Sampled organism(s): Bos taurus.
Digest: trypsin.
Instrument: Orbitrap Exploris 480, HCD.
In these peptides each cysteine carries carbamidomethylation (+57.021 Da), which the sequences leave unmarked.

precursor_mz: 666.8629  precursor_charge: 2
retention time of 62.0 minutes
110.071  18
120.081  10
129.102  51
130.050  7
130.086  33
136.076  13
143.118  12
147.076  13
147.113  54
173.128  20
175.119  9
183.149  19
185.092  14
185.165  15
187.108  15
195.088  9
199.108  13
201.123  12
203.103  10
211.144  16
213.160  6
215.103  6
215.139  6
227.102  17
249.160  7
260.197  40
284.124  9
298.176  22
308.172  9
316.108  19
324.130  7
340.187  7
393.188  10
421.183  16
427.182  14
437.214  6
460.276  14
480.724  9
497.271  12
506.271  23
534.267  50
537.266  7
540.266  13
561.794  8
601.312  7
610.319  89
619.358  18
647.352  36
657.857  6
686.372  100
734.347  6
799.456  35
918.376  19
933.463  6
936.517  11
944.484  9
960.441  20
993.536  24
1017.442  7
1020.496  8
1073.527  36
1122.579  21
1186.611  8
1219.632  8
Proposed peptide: LPEGHLPEAELK (99%)
Calculated mass: 1331.7085 Da
Intensity explained: 74%
Backbone bonds with an ion: 10 of 11
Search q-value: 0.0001
Neutral mass: 1331.711 Da
Marked peaks: y1 +K 147.113; y2 +L 260.197; y4 +AE 460.276; y6 +PE 686.372; y7 +L 799.456; y8 +H 936.517; y9 +G 993.536; y9++ 497.271; y10 +E 1122.579; y10++ 561.794; y11 +P 1219.632; y11++ 610.319; b2 +LP 211.144; b3 +E 340.187; b5 +GH 534.267; b6 +L 647.352; b9 +PEA 944.484; b10 +E 1073.527; b10++ 537.266; b11 +L 1186.611; y1-H2O 129.102; y1-NH3 130.086; y11-H2O++ 601.312; a2 183.149; a5 506.271; a6 619.358; parent-H2O++ 657.857; internal-GH 195.088; internal-PE-CO 199.108; internal-PE 227.102; internal-PEG 284.124; internal-GHL 308.172; internal-EGH 324.130; internal-PEGH 421.183; internal-PEAE 427.182; internal-EGHL 437.214; internal-PEAEL 540.266; Imm-H 110.071